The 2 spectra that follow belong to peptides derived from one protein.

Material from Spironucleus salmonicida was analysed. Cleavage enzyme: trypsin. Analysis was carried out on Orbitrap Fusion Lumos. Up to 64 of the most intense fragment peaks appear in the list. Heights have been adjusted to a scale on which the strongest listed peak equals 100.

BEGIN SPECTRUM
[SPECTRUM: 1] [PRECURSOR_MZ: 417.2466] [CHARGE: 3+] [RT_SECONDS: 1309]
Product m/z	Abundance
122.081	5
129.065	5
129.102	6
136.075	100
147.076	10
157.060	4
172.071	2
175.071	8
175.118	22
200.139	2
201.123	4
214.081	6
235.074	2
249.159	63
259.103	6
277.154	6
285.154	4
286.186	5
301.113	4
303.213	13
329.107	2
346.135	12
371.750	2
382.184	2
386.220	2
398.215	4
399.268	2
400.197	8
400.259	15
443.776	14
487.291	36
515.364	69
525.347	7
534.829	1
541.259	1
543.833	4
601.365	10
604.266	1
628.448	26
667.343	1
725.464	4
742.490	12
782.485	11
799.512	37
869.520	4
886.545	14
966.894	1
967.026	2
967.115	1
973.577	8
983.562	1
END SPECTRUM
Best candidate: YLSSGNIVIKR
Certainty: high, 99%
Could also be: -
Marked peaks:
| m/z | ion |
|---|---|
| 136.075 | immonium Y |
| 515.364 | y4 |
| 249.159 | a2 |
| 799.512 | y7 |
| 487.291 | y9²⁺ |
| 628.448 | y5 |
| 175.118 | y1 |
| 400.259 | y7²⁺ |
| 443.776 | y8²⁺ |
| 886.545 | y8 |
| 303.213 | y2 |
| 742.490 | y6 |
| 346.135 | int SSGN |
| 782.485 | y7-NH3 |
| 147.076 | int SS-CO |
| 973.577 | y9 |
| 175.071 | int SS |
| 259.103 | int SGN |
| 277.154 | b2 |
| 286.186 | y2-NH3 |
| 869.520 | y8-NH3 |
| 201.123 | int LS |
| 285.154 | int GNI |
| 543.833 | y10²⁺ |
| 725.464 | y6-NH3 |
| 157.060 | int SS-H2O |
| 399.268 | y3-NH3 |
| 172.071 | int GN |
| 371.750 | y6²⁺ |
| 200.139 | y3-NH3²⁺ |
| 604.266 | b6-H2O |
| 534.829 | y10-H2O²⁺ |

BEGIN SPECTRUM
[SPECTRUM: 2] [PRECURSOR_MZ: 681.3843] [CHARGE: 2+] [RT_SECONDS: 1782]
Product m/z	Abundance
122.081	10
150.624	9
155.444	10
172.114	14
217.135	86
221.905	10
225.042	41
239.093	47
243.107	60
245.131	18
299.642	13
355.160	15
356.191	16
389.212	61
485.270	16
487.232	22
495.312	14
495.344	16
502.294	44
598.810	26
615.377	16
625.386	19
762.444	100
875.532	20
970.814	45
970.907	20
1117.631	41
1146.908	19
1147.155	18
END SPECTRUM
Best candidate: MINQIFIINQK
Certainty: high, 99%
Could also be: -
Marked peaks:
| m/z | ion |
|---|---|
| 762.444 | y6 |
| 217.135 | a2 |
| 389.212 | y3 |
| 243.107 | int NQ |
| 502.294 | y4 |
| 1117.631 | y9 |
| 487.232 | b4 |
| 875.532 | y7 |
| 245.131 | b2 |
| 356.191 | int INQ |
| 485.270 | y4-NH3 |
| 615.377 | y5 |

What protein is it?
Adaptin (SS50377_13753, V6LR53).

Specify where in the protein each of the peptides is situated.
MINQIFIINQK (1-11), YLSSGNIVIKR (433-443).

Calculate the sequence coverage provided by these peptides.
They account for 22 of the protein's 443 residues (5%).